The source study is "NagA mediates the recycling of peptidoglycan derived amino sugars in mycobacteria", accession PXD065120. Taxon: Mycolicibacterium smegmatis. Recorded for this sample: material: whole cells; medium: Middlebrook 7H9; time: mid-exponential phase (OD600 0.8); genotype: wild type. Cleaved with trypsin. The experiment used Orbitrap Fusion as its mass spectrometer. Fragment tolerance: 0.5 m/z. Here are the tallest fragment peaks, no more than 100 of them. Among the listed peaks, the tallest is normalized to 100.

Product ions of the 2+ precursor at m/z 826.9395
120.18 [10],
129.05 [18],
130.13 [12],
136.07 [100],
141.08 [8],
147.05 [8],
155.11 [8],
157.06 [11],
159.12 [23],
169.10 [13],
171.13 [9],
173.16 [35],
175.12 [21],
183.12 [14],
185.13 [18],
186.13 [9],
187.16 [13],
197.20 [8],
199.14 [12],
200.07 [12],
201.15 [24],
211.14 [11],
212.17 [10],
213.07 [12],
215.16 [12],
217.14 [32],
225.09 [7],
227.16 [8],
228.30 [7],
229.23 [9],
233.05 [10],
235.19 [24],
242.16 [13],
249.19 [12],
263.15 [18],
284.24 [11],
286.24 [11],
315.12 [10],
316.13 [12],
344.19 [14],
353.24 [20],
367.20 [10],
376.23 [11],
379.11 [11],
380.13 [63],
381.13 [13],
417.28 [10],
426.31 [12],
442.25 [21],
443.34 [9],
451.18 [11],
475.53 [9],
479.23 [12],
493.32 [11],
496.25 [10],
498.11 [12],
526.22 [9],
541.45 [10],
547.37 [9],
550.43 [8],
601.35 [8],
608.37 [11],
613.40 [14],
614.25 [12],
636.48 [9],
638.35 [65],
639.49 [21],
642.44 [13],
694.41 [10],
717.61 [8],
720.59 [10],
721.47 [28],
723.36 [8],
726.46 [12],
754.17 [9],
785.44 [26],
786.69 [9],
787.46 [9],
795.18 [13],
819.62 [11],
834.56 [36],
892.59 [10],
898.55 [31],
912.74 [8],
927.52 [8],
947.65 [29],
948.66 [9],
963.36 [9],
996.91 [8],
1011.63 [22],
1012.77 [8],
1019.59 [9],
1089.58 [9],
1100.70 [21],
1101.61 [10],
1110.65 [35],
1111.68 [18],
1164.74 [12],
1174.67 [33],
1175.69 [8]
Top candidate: TDYVYLLM(ox)PVRLPG
Estimated confidence: high, 99%
Alternative assignments: none close
Calculated monoisotopic mass: 1651.8644 Da | Error: +0.0 ppm | Matched intensity: 36% | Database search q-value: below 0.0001 | Organism: Mycolicibacterium smegmatis | Measured neutral mass: 1651.864 Da | Residues the ladder does not order: T1-D2, P13-G14
Identified fragments:
136.07 Y immonium
155.11 y2-H2O
173.16 y2
199.14 b2-H2O
217.14 b2
286.24 y3
380.13 b3
381.13 b3 isotope
442.25 y4
443.34 y4 isotope
451.18 a4
479.23 b4
541.45 y5
638.35 y6
639.49 y6 isotope
785.44 y7
898.55 y8
1011.63 y9
1012.77 y9 isotope
1174.67 y10
1175.69 y10 isotope